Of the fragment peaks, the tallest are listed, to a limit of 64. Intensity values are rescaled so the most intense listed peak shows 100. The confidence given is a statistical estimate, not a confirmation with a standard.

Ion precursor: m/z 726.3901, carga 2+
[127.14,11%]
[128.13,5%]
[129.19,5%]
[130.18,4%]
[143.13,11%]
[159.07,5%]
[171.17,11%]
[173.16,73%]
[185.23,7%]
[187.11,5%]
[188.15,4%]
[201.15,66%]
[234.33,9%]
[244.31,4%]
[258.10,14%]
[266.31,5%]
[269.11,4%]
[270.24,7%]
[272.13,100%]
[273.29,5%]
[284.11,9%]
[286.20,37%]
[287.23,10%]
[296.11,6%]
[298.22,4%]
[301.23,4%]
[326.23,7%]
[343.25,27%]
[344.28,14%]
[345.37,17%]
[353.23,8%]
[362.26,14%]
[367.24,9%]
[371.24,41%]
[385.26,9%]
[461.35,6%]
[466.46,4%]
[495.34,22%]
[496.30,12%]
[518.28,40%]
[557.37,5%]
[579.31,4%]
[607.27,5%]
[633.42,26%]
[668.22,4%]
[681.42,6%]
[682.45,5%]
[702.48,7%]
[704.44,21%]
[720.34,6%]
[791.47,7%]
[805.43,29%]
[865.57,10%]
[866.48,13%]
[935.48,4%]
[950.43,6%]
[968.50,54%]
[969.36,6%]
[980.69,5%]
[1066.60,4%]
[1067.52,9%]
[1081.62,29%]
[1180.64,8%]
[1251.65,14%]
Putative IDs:
#1 TVAVIYTADGVQSK - 0.99
Theoretical neutral mass: 1450.7668 Da; Backbone bonds with an ion: 10 of 13; From protein: Uncharacterized protein (SPN3US_0065, G5DEF8); Position in protein: 58-71; Species: Salmonella phage; Measured neutral mass: 1450.766 Da; Order not shown by the fragments: T1-V2, Q12-K14
Annotation:
173.16	a(2)
201.15	b(2)
244.31	a(3)
272.13	b(3)
343.25	a(4)
353.23	b(4)-H2O
362.26	y(3)
371.24	b(4)
461.35	y(4)
466.46	b(5)-H2O
518.28	y(5)
633.42	y(6)
704.44	y(7)
791.47	a(8)
805.43	y(8)
950.43	y(9)-H2O
968.50	y(9)
969.36	y(9) isotope
1081.62	y(10)
1180.64	y(11)
1251.65	y(12)

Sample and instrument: Biological source: Salmonella phage SPN3US. The sample: material: cells; medium: M9CA medium with glucose. The protease here was trypsin. The experiment used Orbitrap Fusion Lumos as its mass spectrometer. The fragment scans are low resolution (about ±0.5 m/z).